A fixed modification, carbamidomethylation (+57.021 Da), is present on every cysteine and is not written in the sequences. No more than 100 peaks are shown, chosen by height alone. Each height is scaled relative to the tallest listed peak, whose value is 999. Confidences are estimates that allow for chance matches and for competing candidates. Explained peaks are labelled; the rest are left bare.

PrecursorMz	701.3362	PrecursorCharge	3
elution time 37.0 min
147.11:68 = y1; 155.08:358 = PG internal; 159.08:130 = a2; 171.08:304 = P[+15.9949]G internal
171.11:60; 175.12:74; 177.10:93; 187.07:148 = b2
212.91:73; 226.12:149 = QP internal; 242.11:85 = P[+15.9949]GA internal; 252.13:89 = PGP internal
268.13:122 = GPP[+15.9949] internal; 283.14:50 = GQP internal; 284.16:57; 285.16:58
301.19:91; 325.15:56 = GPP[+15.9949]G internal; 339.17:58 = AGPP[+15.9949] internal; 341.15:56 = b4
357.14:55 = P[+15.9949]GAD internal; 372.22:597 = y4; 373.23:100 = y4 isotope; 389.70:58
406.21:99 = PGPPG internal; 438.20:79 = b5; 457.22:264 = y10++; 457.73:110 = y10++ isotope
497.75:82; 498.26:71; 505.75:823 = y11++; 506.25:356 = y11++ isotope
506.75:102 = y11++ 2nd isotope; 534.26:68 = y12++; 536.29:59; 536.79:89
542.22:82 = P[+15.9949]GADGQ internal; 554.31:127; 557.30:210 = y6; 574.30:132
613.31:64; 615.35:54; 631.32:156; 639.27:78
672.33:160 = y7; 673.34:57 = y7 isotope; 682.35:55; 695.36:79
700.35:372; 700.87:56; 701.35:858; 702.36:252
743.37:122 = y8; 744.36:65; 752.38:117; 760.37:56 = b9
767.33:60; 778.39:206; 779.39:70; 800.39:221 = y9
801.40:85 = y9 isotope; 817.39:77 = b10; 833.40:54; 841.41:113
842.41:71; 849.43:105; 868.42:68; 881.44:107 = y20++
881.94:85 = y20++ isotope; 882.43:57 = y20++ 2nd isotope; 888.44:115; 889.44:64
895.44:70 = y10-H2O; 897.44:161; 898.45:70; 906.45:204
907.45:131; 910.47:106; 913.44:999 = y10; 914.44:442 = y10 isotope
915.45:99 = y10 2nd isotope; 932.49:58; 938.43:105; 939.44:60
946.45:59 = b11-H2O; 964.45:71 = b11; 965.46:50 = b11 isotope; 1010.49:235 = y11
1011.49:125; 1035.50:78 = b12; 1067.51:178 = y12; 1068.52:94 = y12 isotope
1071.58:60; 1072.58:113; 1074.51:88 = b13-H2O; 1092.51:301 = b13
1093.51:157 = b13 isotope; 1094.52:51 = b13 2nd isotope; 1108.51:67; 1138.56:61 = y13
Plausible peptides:
1) GEPGPPGPAGFAGPP[+15.9949]GADGQPGAK	90%
Molecular formula: C92H136N26O31
Precursor error: +0.1 ppm
Cleavages seen: 15 of 23
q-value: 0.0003
Observed mass: 2100.987 Da
Order taken from the database: G1-E2, P3-G4, P6-A9, G19-Q20, P21-A23

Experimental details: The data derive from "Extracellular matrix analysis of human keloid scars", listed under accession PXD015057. This one is from Homo sapiens. Conditions of this sample: material: dermis (de-epithelialized skin); extract: 4 M guanidine hydrochloride (integral ECM fraction). The proteins underwent trypsin digestion. Which instrument? Q Exactive.